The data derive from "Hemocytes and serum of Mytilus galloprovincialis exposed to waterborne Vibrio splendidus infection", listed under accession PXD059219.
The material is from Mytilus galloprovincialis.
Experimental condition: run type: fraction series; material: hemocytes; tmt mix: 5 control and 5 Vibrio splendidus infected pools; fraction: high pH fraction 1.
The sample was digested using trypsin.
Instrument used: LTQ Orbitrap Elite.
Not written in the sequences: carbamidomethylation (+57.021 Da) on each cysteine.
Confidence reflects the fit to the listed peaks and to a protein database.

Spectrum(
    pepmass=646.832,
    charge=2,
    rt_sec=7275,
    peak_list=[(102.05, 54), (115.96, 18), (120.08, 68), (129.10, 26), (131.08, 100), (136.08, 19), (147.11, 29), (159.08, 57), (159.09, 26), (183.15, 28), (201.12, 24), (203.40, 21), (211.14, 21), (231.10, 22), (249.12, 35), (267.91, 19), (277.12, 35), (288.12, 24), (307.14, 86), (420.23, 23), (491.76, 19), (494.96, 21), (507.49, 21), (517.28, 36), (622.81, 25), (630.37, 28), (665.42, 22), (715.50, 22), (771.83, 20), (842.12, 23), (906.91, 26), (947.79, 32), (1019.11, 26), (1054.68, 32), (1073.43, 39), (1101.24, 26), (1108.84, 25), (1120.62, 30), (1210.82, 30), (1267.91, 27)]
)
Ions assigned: a2 = 131.08 | y2 = 307.14 | Imm-F = 120.08 | b2 = 159.08 | Imm-E = 102.05 | y4 = 517.28 | y1 = 147.11 | y5 = 630.37 | y1-H2O = 129.10 | b3 = 288.12 | y3 = 420.23
Top hit: SAEFEVLPICK (confident, 99%)
Molecular formula: C58H93N13O18S | Calculated monoisotopic mass: 1291.6482 Da | Backbone bonds with an ion: 7 of 10 | Source protein: NADP-dependent oxidoreductase domain-containing protein (MGAL_10B014845, A0A8B6GIM7) | Position in protein: 9-19 | Species: Mytilus galloprovincialis